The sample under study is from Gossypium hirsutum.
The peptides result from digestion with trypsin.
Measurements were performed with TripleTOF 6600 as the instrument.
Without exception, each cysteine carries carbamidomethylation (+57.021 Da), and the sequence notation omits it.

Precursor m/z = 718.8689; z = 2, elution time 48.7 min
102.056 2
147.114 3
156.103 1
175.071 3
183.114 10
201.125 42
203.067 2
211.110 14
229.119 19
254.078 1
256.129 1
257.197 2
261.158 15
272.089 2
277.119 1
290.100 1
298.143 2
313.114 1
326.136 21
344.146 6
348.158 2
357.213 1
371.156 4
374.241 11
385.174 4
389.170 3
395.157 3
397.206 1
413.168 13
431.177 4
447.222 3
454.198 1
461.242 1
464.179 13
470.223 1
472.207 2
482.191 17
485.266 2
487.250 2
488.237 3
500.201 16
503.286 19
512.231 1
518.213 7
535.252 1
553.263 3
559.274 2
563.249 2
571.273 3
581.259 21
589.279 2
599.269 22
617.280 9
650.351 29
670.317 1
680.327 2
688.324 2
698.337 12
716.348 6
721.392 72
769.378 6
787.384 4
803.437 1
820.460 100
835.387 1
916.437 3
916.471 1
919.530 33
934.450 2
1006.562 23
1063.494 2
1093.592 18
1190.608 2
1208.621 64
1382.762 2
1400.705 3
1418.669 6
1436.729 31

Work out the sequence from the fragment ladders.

The 2+ precursor ion, m/z 718.8689, has neutral mass 1435.723 Da.

Reading from the C-terminal end, the y series starts at water plus a proton (19.018):
y1 147.114: +128.096 = K
y2 261.158: +114.044 = N
y3 374.241: +113.083 = L/I
y4 503.286: +129.045 = E
y5 650.351: +147.065 = F
y6 721.392: +71.041 = A
y7 820.460: +99.068 = V
y8 919.530: +99.070 = V
y9 1006.562: +87.032 = S
y10 1093.592: +87.030 = S
y11 1208.621: +115.029 = D
Remainder from the last y ion to MH+: 228.11 = a gap, perhaps D + L/I, or E + V, or M + P

b series, N-terminal end first, starting from the mass of a proton (1.007):
b2 229.119: +228.112 = a gap, perhaps D + L/I, or E + V, or M + P
b3 344.146: +115.027 = D
b4 431.177: +87.031 = S
b5 518.213: +87.036 = S
b6 617.280: +99.067 = V
b7 716.348: +99.068 = V
b8 787.384: +71.036 = A
b9 934.450: +147.066 = F
b10 1063.494: +129.044 = E
The last b ion falls 355.23 short of MH+ minus water, which corresponds to an unread stretch

The steps fix [228.112]DSSVVAFELNK, where a mass stands for residues that they leave open. Leu and Ile weigh the same, so both are written L.

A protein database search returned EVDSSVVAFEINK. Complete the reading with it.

The gap of 228.112 is EV, calculated 228.111.
The peptide's calculated mass is 1435.719 Da.

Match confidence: near certain
Fragment ions: 147.11 -> y1 | 261.16 -> y2 | 374.24 -> y3 | 503.29 -> y4 | 650.35 -> y5 | 721.39 -> y6 | 820.46 -> y7 | 919.53 -> y8 | 1006.56 -> y9 | 1093.59 -> y10 | 1208.62 -> y11 | 229.12 -> b2 | 344.15 -> b3 | 431.18 -> b4 | 518.21 -> b5 | 617.28 -> b6 | 716.35 -> b7 | 787.38 -> b8 | 934.45 -> b9 | 1063.49 -> b10 | 357.21 -> y3-NH3 | 485.27 -> y4-H2O | 803.44 -> y7-NH3 | 1190.61 -> y11-H2O | 211.11 -> b2-H2O | 326.14 -> b3-H2O | 413.17 -> b4-H2O | 500.20 -> b5-H2O | 599.27 -> b6-H2O | 698.34 -> b7-H2O | 769.38 -> b8-H2O | 916.44 -> b9-H2O | 102.06 -> a1 | 201.13 -> a2 | 1436.73 -> p | 175.07 -> internal-SS | 203.07 -> internal-DS | 272.09 -> internal-DSS-H2O | 277.12 -> internal-FE | 290.10 -> internal-DSS | 348.16 -> internal-AFE | 389.17 -> internal-VDSS | 447.22 -> internal-VAFE | 461.24 -> internal-AFEI